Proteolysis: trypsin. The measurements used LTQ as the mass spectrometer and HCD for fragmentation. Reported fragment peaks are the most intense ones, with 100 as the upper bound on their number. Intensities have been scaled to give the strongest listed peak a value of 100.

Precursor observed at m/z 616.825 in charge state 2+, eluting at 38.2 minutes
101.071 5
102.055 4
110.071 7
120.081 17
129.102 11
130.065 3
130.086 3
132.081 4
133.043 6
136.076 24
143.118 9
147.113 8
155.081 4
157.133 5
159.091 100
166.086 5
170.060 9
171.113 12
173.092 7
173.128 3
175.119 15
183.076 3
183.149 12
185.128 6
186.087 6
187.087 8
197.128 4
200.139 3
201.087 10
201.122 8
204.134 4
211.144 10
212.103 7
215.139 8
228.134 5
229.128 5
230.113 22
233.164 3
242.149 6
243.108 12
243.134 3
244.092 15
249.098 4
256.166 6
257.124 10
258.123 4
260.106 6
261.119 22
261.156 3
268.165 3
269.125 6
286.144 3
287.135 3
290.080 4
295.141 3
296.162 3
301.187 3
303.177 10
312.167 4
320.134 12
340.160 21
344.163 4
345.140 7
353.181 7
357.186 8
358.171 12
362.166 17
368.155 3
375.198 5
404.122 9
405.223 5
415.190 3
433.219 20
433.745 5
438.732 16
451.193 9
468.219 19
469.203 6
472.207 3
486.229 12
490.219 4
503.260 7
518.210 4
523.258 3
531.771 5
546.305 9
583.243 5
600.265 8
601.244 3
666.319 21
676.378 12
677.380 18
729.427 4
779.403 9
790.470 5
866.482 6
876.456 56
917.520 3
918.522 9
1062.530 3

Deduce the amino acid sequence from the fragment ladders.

The precursor has m/z 616.825 and charge 2+, which gives a neutral mass of 1231.635 Da.

Reading the y ions from the C-terminus, with water plus a proton (19.018) as the start:
y1 175.119: +156.101 = R
y2 303.177: +128.058 = Q
y4 503.260: +200.083 = a gap that fits A + E (order open)
y5 666.319: +163.059 = Y
y6 779.403: +113.084 = L/I
y7 876.456: +97.053 = P
y8 1062.530: +186.074 = W
Gap from the last y ion to MH+: 170.11 = a gap that fits A + V, or G + L/I (order open)

What the steps support is [170.11]WPLY[200.083]QR; they leave the rest open. L is written for L/I.

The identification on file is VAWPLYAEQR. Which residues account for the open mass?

Gap 170.11 -> VA (170.106)
Gap 200.083 -> AE (200.080)
The whole peptide comes to 1231.635 Da, against 1231.635 measured.

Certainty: 99%
Matched peaks:
101.071 Q immonium
102.055 E immonium
136.076 Y immonium
143.118 a_2
159.091 W immonium
171.113 b_2
175.119 y_1
303.177 y_2
415.190 y_3-NH3
438.732 y_7^2
486.229 y_4-NH3
503.260 y_4
523.258 y_8-NH3^2
531.771 y_8^2
666.319 y_5
779.403 y_6
876.456 y_7
1062.530 y_8